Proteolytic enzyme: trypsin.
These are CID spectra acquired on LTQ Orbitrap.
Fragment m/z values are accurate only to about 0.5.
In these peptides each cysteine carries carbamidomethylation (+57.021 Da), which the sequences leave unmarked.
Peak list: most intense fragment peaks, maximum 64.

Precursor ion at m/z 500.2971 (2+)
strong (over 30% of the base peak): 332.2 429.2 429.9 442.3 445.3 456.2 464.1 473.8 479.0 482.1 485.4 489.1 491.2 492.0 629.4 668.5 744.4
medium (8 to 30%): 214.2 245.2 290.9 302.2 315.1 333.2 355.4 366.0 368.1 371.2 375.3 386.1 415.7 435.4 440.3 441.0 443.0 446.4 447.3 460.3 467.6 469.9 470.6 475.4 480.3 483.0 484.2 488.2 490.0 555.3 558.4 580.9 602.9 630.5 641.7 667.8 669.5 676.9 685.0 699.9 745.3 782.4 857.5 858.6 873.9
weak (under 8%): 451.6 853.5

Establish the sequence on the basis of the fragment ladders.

The precursor is at m/z 500.2971, its charge is 2+, and its neutral mass is 998.580 Da.

Beginning at water plus a proton (19.018), read the y ions from the C-terminus:
y? 332.2: +313.2 = a gap that this step does not resolve
y? 445.3: +113.1 = L/I
y? 558.4: +113.1 = L/I
y? 629.4: +71.0 = A
y? 744.4: +115.0 = D
y? 857.5: +113.1 = L/I
Difference between MH+ and the last y ion: 142.1 = possibly A + A

b series, N-terminal residue first, counted from a proton (1.007):
b? 371.2: +370.2 = a gap that this step does not resolve
b? 442.3: +71.1 = A
b? 555.3: +113.0 = L/I
b? 668.5: +113.2 = L/I
b? 782.4: +113.9 = N
b? 853.5: +71.1 = A
Whole peptide (MH+, less water) minus the last b ion: 128.1 = K/Q

Partial sequence: <gap 142.1>LDALLNA(K/Q). Leu and Ile weigh the same, so both are written L.

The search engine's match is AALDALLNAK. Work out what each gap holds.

The gap of 142.1 is AA, calculated 142.074.
Calculated mass 998.576 Da; observed 998.580 Da.

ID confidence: 99%
Peak assignments:
mz,ion
332.2,y3
371.2,b4
442.3,b5
445.3,y4
446.4,y4 iso1
491.2,precursor-H2O^2+
555.3,b6
558.4,y5
629.4,y6
630.5,y6 iso1
668.5,b7
669.5,b7 iso1
744.4,y7
745.3,y7 iso1
782.4,b8
853.5,b9
857.5,y8